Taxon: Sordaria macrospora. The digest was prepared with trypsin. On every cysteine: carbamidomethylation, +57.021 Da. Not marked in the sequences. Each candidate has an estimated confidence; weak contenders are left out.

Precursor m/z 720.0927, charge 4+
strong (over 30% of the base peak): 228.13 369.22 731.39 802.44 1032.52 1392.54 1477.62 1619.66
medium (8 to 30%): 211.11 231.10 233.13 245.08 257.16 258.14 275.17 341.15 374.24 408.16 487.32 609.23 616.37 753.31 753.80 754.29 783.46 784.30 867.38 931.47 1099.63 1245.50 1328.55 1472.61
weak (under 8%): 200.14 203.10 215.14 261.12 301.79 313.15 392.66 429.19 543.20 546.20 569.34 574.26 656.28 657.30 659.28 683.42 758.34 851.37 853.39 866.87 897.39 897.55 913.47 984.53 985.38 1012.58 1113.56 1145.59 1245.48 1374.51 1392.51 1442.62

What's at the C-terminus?
Lysine (K).

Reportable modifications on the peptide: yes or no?
Yes. The peptide carries the following: oxidation on M5 and oxidation on M13.

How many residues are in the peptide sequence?
Residues: 24.

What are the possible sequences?
INPYM(+15.99)SNPCHIEM(+15.99)ILTEADEIVQK
Match confidence: 0.99

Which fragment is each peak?
a2 200.14
internal TE-CO 203.10
b2-NH3 211.11
internal LT 215.14
b2 228.13
internal TE 231.10
internal PY-CO 233.13
internal DE 245.08
y2-H2O 257.16
y2-NH3 258.14
internal PY 261.12
y2 275.17
y3 374.24
internal PYM(+15.99) 408.16
y4 487.32
internal PYM(+15.99)SN 609.23
y5 616.37
y6 731.39
y7 802.44
b14++ 866.87
y8-H2O 913.47
y8 931.47
y9 1032.52
y10 1145.59
b12 1472.61
b13 1619.66

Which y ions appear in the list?
y2, y3, y4, y5, y6, y7, y8, y9 and y10.

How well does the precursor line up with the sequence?
The theoretical m/z is 720.0921, which gives an error of +0.8 ppm.

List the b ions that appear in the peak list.
b2, b12, b13 and b14.

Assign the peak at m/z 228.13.
The ion observed at m/z 228.13 is b2. It represents the first 2 residues (IN), charge 1+.